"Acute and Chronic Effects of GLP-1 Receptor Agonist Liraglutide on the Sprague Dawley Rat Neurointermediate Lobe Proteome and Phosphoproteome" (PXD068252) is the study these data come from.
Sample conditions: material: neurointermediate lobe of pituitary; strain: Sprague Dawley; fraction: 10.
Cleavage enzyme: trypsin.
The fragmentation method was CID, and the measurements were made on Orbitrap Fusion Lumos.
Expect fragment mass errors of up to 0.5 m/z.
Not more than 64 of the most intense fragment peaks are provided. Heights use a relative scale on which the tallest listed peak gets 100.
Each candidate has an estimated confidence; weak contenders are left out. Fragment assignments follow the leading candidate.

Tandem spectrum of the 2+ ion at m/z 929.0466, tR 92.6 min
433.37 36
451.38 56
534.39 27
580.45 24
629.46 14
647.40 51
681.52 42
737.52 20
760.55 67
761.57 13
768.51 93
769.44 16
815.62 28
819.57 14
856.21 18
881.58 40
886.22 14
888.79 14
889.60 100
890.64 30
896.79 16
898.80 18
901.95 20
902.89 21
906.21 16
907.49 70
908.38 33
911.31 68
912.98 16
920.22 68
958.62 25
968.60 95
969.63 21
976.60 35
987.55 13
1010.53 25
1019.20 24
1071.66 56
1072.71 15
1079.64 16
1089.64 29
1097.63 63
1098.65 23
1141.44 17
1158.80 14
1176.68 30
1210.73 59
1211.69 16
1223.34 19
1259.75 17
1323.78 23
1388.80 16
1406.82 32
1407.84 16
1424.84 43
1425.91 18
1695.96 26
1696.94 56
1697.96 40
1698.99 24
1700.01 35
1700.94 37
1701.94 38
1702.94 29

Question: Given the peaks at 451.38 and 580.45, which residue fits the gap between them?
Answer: gap=129.07; residue=glutamate (E); residue mass=129.04

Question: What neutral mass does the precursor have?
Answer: Subtract 1.00728 from the m/z and multiply the result by 2: 1856.079 Da.

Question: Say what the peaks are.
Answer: 451.38 y1 +K(+304.21); 580.45 y2 +E; 681.52 y3 +T; 768.51 y4 +S; 881.58 y5 +L; 968.60 y6 +S; 1097.63 y7 +E; 1210.73 y8 +L; 1323.78 y9 +L; 1424.84 y10 +T; 534.39 b2 +(+304.21)-QT; 647.40 b3 +L; 760.55 b4 +L; 889.60 b5 +E; 976.60 b6 +S; 1089.64 b7 +L; 1176.68 b8 +S; 1406.82 b10 +TE; 1079.64 y7-H2O; 629.46 b3-H2O; 958.62 b6-H2O; 1071.66 b7-H2O; 1158.80 b8-H2O; 1259.75 b9-H2O; 1388.80 b10-H2O; 433.37 b1 or y1-H2O; 920.22 parent-H2O(2+); 761.57 b4 13C; 769.44 y4 13C; 890.64 b5 13C; 969.63 y6 13C; 1098.65 y7 13C; 1211.69 y8 13C; 1425.91 y10 13C

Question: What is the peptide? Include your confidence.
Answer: (+304.21)-QTLLESLSTEK(+304.21) [99%]

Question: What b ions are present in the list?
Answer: b2, b3, b4, b5, b6, b7, b8 and b10.

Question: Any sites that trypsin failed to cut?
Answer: No missed cleavages.

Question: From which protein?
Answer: Golgin subfamily A member 5 (Golga5, Q3ZU82), residues 599 to 609.

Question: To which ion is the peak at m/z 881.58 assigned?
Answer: Peak at m/z 881.58, assigned y5: the last 5 residues (LSTEK), charge 1+.